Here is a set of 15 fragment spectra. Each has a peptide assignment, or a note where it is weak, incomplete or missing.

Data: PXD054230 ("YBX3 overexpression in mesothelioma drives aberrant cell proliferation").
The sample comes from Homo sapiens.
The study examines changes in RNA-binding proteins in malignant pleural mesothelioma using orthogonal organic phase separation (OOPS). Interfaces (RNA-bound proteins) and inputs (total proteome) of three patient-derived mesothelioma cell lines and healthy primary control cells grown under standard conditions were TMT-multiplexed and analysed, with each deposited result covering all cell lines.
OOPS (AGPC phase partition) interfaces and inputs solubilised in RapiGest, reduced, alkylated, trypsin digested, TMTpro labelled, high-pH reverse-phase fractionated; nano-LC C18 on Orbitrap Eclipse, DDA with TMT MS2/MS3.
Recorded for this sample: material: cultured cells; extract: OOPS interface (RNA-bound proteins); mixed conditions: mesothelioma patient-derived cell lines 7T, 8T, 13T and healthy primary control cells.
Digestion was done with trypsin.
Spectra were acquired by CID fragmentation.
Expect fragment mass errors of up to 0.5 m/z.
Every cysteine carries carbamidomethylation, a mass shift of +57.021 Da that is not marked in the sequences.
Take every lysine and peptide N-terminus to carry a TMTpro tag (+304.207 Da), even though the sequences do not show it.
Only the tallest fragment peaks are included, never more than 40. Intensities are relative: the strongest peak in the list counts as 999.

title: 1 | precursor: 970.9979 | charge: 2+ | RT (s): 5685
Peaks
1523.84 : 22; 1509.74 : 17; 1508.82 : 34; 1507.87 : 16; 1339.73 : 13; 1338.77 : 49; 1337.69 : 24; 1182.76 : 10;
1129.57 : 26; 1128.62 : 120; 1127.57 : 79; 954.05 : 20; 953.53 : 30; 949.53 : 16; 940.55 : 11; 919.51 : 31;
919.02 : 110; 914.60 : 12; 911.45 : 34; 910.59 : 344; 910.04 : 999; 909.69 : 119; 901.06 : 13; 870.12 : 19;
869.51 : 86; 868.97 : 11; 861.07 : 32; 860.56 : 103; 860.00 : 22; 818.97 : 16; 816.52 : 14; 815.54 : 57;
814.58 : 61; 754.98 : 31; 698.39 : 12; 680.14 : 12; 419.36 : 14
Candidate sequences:
#1 NPAFDDYPLGLQTVS 0.90
Share of listed intensity explained: 6%
Bonds covered: 2 of 14
Order not fixed by the main ion series: N1-Y7, P8-L11, Q12-S15
Peaks accounted for: 814.58 (y8); 1127.57 (b7); 1507.87 (b11)

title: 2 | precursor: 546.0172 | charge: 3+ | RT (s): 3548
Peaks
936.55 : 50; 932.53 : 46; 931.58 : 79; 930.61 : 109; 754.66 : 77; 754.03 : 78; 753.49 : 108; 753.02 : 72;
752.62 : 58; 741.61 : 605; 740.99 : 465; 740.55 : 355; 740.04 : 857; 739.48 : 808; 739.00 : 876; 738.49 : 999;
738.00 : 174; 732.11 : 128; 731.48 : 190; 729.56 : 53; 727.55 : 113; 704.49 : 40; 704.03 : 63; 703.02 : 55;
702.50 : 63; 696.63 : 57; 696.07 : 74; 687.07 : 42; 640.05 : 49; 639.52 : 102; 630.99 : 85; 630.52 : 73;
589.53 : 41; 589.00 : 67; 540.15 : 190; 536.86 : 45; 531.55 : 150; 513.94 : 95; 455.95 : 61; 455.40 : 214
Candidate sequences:
#1 ATKPAVTLAR 0.90
Share of listed intensity explained: 12%
Bonds covered: 5 of 9
Order not fixed by the main ion series: A1-K3, P4-V6
Peaks accounted for: 727.55 (y7); 455.40 (b3(2+)); 589.00 (b6(2+)); 639.52 (b7(2+)); 696.07 (b8(2+)); 731.48 (b9(2+)); 540.15 (p-18(3+))

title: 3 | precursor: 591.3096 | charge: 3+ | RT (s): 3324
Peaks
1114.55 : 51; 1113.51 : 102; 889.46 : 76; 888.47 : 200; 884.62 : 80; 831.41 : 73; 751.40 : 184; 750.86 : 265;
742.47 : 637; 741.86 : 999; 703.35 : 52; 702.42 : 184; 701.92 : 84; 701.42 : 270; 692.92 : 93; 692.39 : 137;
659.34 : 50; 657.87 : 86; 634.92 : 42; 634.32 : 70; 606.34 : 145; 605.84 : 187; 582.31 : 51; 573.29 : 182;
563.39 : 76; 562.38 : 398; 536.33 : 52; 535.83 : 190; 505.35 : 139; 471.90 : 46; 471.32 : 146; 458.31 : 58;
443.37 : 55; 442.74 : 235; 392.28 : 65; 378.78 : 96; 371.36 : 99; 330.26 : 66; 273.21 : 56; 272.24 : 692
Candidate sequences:
#1 SLGPPQGEEDSVPR 0.99
Share of listed intensity explained: 75%
Bonds covered: 12 of 13
Order not fixed by the main ion series: P13-R14
Peaks accounted for: 272.24 (y2); 371.36 (y3); 458.31 (y4); 573.29 (y5); 702.42 (y6); 831.41 (y7); 888.47 (y8); 1113.51 (y10); 605.84 (y11(2+)); 634.32 (y12(2+)); 392.28 (b1); 505.35 (b2); 562.38 (b3); 659.34 (b4); 330.26 (b4(2+)); 378.78 (b5(2+)); 884.62 (b6); 471.32 (b7(2+)); 535.83 (b8(2+)); 657.87 (b10(2+)); 701.42 (b11(2+)); 750.86 (b12(2+)); 692.39 (b11-18(2+)); 741.86 (b12-18(2+)); 563.39 (b3+i); 703.35 (y6+i); 889.46 (y8+i); 1114.55 (y10+i)

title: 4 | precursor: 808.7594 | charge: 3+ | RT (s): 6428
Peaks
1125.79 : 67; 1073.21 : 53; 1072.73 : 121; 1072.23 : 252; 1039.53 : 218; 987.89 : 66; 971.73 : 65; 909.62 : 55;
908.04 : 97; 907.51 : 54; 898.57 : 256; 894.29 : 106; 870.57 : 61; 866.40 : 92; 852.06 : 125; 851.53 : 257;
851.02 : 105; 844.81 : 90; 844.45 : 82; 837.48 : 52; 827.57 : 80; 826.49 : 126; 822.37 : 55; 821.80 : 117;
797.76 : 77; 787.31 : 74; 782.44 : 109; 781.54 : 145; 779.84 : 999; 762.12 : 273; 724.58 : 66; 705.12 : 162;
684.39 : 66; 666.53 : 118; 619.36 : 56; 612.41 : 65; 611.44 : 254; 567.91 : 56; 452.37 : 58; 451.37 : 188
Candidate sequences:
#1 GWAPTFLGYSMQGLCK 0.90
Share of listed intensity explained: 26%
Bonds covered: 7 of 15
Order not fixed by the main ion series: G1-A3, P4-G8, Y9-M11
Peaks accounted for: 451.37 (y1); 611.44 (y2); 724.58 (y3); 781.54 (y4); 909.62 (y5); 619.36 (b3); 567.91 (b8(2+)); 851.02 (b13(2+)); 907.51 (b14(2+)); 987.89 (b15(2+)); 898.57 (b14-18(2+)); 452.37 (y1+i); 612.41 (y2+i)

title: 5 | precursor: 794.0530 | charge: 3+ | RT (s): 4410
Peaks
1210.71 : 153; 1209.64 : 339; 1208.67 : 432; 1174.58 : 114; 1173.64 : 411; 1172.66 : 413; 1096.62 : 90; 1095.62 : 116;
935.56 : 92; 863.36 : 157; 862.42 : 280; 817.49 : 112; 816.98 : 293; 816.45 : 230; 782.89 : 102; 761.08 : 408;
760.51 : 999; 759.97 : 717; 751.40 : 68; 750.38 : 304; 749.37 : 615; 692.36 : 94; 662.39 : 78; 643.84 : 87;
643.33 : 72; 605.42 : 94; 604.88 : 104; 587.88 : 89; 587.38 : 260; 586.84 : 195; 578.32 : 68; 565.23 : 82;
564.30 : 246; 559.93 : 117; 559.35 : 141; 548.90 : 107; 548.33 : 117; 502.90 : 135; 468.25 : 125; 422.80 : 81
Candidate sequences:
#1 ATGQCLCLPNVIGQNCDR 0.90
Share of listed intensity explained: 55%
Bonds covered: 8 of 17
Order not fixed by the main ion series: A1-Q4, C5-L6, P9-V11, N15-R18
Peaks accounted for: 564.30 (y4); 692.36 (y5); 749.37 (y6); 862.42 (y7); 1172.66 (y10); 586.84 (y10(2+)); 643.33 (y11(2+)); 662.39 (b4); 935.56 (b6); 1095.62 (b7); 548.33 (b7(2+)); 1208.67 (b8); 604.88 (b8(2+)); 759.97 (b11(2+)); 816.45 (b12(2+)); 565.23 (y4+i); 750.38 (y6+i); 863.36 (y7+i); 1096.62 (b7+i); 1209.64 (b8+i)

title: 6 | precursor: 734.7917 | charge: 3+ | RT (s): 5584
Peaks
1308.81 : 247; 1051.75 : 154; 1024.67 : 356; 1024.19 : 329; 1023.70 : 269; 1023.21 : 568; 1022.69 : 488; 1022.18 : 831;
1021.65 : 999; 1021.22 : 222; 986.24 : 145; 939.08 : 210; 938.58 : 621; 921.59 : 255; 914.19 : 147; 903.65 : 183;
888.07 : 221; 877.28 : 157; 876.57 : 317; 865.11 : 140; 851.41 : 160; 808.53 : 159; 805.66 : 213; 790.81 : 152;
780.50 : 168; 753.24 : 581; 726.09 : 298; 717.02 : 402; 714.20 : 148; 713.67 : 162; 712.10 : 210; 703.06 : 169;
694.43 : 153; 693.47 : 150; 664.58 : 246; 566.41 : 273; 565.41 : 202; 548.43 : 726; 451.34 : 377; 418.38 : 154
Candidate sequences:
#1 AVAFSPVTELKK 0.90
Share of listed intensity explained: 15%
Bonds covered: 4 of 11
Order not fixed by the main ion series: V2-F4, P6-K11
Peaks accounted for: 451.34 (y1); 712.10 (y7(2+)); 914.19 (y11(2+)); 693.47 (b4); 780.50 (b5); 876.57 (b11(2+)); 1308.81 (y6-17); 703.06 (y7-18(2+))

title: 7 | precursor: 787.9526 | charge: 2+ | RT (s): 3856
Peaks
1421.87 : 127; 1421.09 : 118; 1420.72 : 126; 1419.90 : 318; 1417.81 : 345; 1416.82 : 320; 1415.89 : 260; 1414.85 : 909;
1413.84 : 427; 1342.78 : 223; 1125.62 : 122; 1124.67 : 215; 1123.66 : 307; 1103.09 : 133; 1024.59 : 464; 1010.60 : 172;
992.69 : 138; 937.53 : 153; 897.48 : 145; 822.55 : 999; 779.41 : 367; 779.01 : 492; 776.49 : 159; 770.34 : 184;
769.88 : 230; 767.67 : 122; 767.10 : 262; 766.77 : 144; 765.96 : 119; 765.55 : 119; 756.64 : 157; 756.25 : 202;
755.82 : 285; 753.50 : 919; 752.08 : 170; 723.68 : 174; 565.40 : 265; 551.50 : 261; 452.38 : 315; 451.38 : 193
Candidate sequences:
#1 FVSDGSINK 0.98
Share of listed intensity explained: 46%
Bonds covered: 8 of 8
Order not fixed by the main ion series: none
Peaks accounted for: 451.38 (y1); 565.40 (y2); 765.55 (y4); 822.55 (y5); 937.53 (y6); 1024.59 (y7); 1123.66 (y8); 452.38 (b1); 551.50 (b2); 753.50 (b4); 897.48 (b6); 1010.60 (b7); 1124.67 (b8); 779.01 (p-18(2+)); 1125.62 (b8+i)

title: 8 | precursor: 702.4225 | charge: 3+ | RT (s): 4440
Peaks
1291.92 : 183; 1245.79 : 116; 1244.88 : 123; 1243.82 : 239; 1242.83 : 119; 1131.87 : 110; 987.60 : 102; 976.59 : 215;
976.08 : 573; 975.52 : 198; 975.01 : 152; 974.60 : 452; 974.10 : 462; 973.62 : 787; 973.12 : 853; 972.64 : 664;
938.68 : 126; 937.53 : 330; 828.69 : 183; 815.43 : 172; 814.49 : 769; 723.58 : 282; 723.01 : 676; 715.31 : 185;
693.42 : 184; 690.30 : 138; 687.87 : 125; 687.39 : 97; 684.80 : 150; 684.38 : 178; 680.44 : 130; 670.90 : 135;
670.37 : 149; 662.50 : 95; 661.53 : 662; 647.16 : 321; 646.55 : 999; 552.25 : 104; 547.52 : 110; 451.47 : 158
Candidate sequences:
#1 CSYVPTKPIK 0.99
Share of listed intensity explained: 36%
Bonds covered: 5 of 9
Order not fixed by the main ion series: C1-S2, P5-K7, P8-I9
Peaks accounted for: 451.47 (y1); 661.53 (y3); 1291.92 (y6); 646.55 (y6(2+)); 552.25 (b2); 715.31 (b3); 814.49 (b4); 723.01 (b7(2+)); 687.39 (a3); 547.52 (y4(2+) or y2-17); 662.50 (y3+i); 815.43 (b4+i)

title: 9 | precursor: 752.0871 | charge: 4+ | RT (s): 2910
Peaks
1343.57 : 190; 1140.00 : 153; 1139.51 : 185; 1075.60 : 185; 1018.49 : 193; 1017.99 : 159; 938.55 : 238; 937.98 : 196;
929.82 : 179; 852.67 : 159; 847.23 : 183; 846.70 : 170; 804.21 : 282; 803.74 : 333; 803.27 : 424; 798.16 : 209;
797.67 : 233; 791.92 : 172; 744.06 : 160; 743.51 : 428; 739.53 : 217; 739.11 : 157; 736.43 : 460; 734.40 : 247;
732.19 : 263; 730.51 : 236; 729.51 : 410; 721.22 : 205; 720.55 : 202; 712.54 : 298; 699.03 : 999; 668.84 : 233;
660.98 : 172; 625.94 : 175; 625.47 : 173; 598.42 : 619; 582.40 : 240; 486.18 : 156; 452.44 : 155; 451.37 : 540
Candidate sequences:
#1 QHM[+15.9949]DSSTSAASSSNYCNQMM[+15.9949]K 0.55
#2 QHM[+15.9949]DSSTSAASSSNYCNQM[+15.9949]MK 0.35
The doubt is over which residue is modified.
Peaks accounted for for the first candidate: 451.37 (y1); 598.42 (y2); 729.51 (y3); 791.92 (y10(2+)); 668.84 (b10(2+)); 712.54 (b11(2+)); 937.98 (b15(2+)); 1017.99 (b16(2+)); 452.44 (y1+i); 730.51 (y3+i)

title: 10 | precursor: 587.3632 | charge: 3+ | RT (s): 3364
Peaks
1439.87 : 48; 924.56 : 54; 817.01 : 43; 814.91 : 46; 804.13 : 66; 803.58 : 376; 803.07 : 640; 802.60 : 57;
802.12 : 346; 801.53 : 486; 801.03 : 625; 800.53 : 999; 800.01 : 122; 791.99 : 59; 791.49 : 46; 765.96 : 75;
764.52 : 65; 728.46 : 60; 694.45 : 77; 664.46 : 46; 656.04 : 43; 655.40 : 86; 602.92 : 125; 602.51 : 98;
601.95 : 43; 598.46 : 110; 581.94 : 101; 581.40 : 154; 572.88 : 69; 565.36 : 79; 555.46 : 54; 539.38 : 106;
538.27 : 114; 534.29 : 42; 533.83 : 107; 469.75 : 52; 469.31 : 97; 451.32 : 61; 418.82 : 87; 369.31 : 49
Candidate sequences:
#1 KVTEENK 0.90
Share of listed intensity explained: 16%
Bonds covered: 6 of 6
Order not fixed by the main ion series: none
Peaks accounted for: 451.32 (y1); 565.36 (y2); 694.45 (y3); 924.56 (y5); 369.31 (b1(2+)); 418.82 (b2(2+)); 469.31 (b3(2+)); 533.83 (b4(2+)); 598.46 (b5(2+)); 655.40 (b6(2+)); 581.40 (p-18(3+))

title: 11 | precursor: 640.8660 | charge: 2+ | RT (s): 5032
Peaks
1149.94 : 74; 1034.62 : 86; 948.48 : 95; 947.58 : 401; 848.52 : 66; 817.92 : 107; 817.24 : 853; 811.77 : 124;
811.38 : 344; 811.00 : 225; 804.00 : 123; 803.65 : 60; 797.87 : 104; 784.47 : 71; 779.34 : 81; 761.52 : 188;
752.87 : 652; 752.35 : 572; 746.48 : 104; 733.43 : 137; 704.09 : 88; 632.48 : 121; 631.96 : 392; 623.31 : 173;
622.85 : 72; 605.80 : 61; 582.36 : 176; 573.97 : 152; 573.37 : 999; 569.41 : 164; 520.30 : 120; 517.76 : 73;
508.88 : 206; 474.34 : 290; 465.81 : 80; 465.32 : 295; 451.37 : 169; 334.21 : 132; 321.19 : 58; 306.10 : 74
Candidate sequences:
#1 TELISVSEV 0.99
Share of listed intensity explained: 19%
Bonds covered: 5 of 8
Order not fixed by the main ion series: T1-E2, E8-V9
Peaks accounted for: 334.21 (y3); 520.30 (y5); 746.48 (y7); 761.52 (b4); 848.52 (b5); 947.58 (b6); 1034.62 (b7); 631.96 (p-18(2+)); 948.48 (b6+i)

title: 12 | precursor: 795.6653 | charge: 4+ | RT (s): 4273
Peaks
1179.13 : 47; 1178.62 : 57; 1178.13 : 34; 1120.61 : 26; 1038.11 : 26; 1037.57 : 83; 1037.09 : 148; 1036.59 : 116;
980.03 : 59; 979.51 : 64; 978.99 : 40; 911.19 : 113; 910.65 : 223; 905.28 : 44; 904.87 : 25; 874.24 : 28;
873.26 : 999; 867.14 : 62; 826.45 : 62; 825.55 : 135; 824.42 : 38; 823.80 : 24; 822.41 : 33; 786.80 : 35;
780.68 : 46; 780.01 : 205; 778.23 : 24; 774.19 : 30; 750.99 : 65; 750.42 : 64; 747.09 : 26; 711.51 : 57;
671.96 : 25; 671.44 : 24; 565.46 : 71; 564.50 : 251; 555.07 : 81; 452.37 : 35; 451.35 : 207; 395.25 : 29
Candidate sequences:
#1 AGEARPGPTAESASGPSEDPSVNFLK 0.90
Share of listed intensity explained: 33%
Bonds covered: 10 of 25
Order not fixed by the main ion series: A1-R5, P6-E11, S12-A13, S14-G15, P16-E18, P20-V22
Peaks accounted for: 451.35 (y1); 564.50 (y2); 711.51 (y3); 825.55 (y4); 555.07 (y7(2+)); 395.25 (b5(2+)); 671.44 (b11(2+)); 750.42 (b13(2+)); 822.41 (b15(2+)); 978.99 (b18(2+)); 1036.59 (b19(2+)); 1178.13 (b22(2+)); 452.37 (y1+i); 565.46 (y2+i); 826.45 (y4+i)

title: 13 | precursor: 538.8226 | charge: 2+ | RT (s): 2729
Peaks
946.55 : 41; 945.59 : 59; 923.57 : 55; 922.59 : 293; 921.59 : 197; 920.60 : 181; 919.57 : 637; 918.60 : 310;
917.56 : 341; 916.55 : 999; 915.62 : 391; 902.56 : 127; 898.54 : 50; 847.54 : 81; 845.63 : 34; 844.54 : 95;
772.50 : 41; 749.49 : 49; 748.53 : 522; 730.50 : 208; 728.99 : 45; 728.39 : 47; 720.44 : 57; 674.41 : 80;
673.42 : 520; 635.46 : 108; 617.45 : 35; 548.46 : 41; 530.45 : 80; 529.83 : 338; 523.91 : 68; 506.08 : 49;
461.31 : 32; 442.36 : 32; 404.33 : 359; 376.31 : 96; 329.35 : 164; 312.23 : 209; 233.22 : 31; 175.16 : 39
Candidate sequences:
#1 VGSSLPGR 0.99
Share of listed intensity explained: 42%
Bonds covered: 6 of 7
Order not fixed by the main ion series: P6-G7
Peaks accounted for: 175.16 (y1); 329.35 (y3); 442.36 (y4); 673.42 (y7); 404.33 (b1); 461.31 (b2); 548.46 (b3); 635.46 (b4); 748.53 (b5); 902.56 (b7); 312.23 (y3-17); 617.45 (b4-18); 730.50 (b5-18); 376.31 (a1); 720.44 (a5); 529.83 (p-18(2+)); 674.41 (y7+i); 749.49 (b5+i)

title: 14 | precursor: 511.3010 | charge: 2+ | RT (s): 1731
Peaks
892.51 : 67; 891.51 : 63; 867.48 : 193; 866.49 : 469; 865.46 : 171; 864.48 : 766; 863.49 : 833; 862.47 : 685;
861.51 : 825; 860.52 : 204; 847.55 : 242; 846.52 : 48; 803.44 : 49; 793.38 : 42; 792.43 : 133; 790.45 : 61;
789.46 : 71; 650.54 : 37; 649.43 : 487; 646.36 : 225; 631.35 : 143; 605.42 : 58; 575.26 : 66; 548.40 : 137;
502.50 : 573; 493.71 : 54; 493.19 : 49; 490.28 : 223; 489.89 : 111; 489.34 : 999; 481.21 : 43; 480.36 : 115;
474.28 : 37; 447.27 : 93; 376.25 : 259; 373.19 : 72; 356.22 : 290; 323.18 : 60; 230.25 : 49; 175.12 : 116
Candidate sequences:
#1 AATTPTR 0.99
Share of listed intensity explained: 30%
Bonds covered: 5 of 6
Order not fixed by the main ion series: P5-T6
Peaks accounted for: 175.12 (y1); 373.19 (y3); 474.28 (y4); 575.26 (y5); 646.36 (y6); 376.25 (b1); 447.27 (b2); 548.40 (b3); 649.43 (b4); 847.55 (b6); 356.22 (y3-17); 631.35 (b4-18); 502.50 (p-18(2+)); 650.54 (b4+i)

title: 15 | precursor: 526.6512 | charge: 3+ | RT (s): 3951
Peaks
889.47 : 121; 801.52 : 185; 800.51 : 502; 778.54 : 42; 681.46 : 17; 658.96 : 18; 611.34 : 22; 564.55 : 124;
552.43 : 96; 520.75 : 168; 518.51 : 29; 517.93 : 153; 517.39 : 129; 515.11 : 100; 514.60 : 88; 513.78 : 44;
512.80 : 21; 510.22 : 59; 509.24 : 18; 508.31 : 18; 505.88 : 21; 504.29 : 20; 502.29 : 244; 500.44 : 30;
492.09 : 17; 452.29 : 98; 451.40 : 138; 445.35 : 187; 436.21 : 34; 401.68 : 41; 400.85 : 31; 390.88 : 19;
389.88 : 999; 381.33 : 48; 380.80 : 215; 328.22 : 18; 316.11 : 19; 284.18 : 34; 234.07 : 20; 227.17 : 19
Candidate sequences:
#1 LVPGEPETK 0.99
Share of listed intensity explained: 68%
Bonds covered: 5 of 8
Order not fixed by the main ion series: L1-V2, P3-E5
Peaks accounted for: 451.40 (y1); 552.43 (y2); 681.46 (y3); 778.54 (y4); 389.88 (y4(2+)); 517.39 (b2); 800.51 (b5); 400.85 (b5(2+)); 513.78 (b7(2+)); 564.55 (b8(2+)); 380.80 (y4-18(2+)); 445.35 (y5-18(2+)); 520.75 (p-18(3+)); 801.52 (b5+i)